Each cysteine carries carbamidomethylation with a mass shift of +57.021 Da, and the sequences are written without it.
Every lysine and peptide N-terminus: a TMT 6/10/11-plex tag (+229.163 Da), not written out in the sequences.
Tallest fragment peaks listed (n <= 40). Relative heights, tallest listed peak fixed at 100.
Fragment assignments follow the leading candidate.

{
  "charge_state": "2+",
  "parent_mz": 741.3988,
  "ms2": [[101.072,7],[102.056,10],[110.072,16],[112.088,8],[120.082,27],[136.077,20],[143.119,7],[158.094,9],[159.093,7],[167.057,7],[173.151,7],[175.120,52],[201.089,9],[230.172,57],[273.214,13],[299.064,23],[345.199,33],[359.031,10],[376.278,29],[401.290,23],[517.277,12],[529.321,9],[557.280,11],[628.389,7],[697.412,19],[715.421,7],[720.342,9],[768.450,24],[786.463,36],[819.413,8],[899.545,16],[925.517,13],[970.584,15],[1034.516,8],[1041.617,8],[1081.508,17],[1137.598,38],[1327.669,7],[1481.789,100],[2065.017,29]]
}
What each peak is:
175.120	y1 +R
401.290	y3 +IL
925.517	y7
1137.598	y9 +PD
345.199	b1 +D
557.280	b3 +PD
720.342	b4 +Y
819.413	b5 +V
1081.508	b7 +FD
158.094	y1-NH3
1481.789	precursor
112.088	imm(R-NH3)
120.082	imm(F)
136.077	imm(Y)
230.172	tag ion
First choice: DPDYVFDILR
Match probability: 99%
Formula: C66[13C]4H105N14[15N]O20; Error: +4.4 ppm; Backbone bonds with an ion: 6 of 9; Protein match: Tryptophan--tRNA ligase (trpS, Q0KEA6); Measured neutral mass: 1480.783 Da; Residues the ladder does not order: P2-D3, F6-D7

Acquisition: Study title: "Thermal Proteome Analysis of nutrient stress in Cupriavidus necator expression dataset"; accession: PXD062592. Biological source: Cupriavidus necator H16. Conditions of this sample: strain: H16; material: cells. The proteins had been digested by trypsin. The experiment used Q Exactive as its mass spectrometer. Processing: isotope clusters collapsed and converted to charge 1; other peaks left as measured.